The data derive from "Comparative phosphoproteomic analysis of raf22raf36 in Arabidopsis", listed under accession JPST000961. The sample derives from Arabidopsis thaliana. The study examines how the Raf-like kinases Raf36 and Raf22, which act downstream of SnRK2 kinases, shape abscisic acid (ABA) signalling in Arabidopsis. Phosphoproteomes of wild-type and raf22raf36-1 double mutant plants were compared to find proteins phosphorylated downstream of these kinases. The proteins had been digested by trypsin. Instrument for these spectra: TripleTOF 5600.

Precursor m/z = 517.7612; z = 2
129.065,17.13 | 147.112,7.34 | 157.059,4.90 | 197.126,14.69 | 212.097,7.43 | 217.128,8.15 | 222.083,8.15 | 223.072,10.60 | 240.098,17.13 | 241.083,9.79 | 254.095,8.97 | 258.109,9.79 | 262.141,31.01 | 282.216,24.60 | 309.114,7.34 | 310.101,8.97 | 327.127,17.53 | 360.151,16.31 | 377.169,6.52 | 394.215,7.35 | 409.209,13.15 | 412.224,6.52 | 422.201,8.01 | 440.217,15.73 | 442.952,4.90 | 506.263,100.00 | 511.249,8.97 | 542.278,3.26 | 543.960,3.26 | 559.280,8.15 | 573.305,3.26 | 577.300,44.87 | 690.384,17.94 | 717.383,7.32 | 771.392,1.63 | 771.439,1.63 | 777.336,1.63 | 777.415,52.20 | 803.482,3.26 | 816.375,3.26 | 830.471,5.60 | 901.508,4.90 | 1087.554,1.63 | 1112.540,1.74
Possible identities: {"EQSLAPFDK": 0.99}
Molecular formula: C46H71N11O16
Theoretical neutral mass: 1033.5080 Da
Share of listed intensity explained: 61%
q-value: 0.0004
Order not fixed by the main ion series: E1-Q2
Peaks accounted for: {"y4": 506.263, "y7": 777.415, "y5": 577.300, "y2": 262.141, "y6": 690.384, "b3-18": 327.127, "b2-18": 240.098, "b4-18": 440.217, "y3": 409.209, "b2-17": 241.083, "b2": 258.109, "b5-18": 511.249, "y1": 147.112}